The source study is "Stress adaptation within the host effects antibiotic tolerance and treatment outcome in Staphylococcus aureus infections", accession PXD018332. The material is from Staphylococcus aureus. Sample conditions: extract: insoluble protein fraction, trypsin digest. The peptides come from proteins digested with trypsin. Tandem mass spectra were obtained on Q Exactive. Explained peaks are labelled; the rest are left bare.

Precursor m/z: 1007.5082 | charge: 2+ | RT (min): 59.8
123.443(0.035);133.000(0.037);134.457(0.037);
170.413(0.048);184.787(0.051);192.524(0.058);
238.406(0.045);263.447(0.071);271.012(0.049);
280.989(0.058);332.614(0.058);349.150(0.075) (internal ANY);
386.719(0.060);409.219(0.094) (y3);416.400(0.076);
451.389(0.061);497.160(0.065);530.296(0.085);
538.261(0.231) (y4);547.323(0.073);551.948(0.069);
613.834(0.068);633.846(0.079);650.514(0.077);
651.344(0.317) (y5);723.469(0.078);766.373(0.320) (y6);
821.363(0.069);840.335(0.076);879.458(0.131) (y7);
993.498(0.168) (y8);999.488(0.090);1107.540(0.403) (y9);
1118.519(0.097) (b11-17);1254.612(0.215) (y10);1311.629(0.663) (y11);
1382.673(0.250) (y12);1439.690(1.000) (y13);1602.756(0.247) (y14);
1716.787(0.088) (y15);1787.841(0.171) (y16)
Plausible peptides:
- IIANYGAGFNNIDIEYAR: 99%
Monoisotopic mass: 2012.9956 Da
Matched intensity: 74%
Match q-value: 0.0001
Protein: Putative 2-hydroxyacid dehydrogenase SAV2305 (SAV2305, Q99RW8)
Location: 69-86
Protein's organism: Staphylococcus aureus
Precursor neutral mass: 2013.002 Da